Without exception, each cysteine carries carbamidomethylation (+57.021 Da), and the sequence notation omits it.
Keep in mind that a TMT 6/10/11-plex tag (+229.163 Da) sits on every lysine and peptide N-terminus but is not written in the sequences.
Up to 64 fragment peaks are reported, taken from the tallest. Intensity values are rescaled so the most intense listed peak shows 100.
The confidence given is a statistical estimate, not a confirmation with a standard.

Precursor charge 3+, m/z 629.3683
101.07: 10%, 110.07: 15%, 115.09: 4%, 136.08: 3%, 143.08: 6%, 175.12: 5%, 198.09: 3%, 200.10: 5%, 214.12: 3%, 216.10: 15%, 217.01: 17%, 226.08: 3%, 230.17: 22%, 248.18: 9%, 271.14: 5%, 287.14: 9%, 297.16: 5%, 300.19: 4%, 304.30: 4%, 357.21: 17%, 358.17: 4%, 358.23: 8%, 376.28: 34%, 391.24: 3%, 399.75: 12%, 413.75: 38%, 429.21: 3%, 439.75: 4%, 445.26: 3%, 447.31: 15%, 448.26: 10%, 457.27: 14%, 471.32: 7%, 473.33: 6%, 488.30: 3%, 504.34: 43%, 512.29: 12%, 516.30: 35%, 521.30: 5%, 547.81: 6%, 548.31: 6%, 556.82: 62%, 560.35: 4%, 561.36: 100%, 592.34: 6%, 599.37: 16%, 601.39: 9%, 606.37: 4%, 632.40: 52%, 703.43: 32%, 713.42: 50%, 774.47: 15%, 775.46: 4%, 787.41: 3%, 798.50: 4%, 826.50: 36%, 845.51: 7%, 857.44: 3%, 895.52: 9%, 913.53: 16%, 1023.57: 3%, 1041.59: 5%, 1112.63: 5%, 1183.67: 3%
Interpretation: QLQNISQAAAAGGAK
Match confidence: 0.99
Mods: only the fixed ones
Formula: C75[13C]8H142N22[15N]2O25
Theoretical neutral mass: 1885.0787 Da
Mass error: +2.3 ppm
Intensity explained: 61%
Bonds covered: 14 of 14
Source protein: Cytoplasmic dynein 1 heavy chain 1 (Dync1h1, P38650)
Neutral mass: 1885.083 Da
Order not shown by the fragments: none
Peak annotations: Q immonium at 101.07; internal AA-CO at 115.09; internal AA at 143.08; internal SQ-H2O at 198.09; internal QA at 200.10; internal AAA at 214.12; internal SQ at 216.10; intact tag at 230.17; internal QAA at 271.14; internal SQA at 287.14; internal SQAA at 358.17; b_1 at 358.23; y_1 at 376.28; y_2 at 447.31; b_2 at 471.32; y_3 at 504.34; y_4 at 561.36; b_3 at 599.37; y_5 at 632.40; y_6 at 703.43; b_4 at 713.42; y_7 at 774.47; b_5 at 826.50; y_8 at 845.51; b_6-H2O at 895.52; b_6 at 913.53; b_7-H2O at 1023.57; b_7 at 1041.59; b_8 at 1112.63; b_9 at 1183.67

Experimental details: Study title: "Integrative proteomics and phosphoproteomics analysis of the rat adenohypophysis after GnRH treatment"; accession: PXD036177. Biological source: Rattus norvegicus. Proteins were subjected to digestion with trypsin. For these measurements the instrument was Q Exactive HF and fragmentation was done by HCD.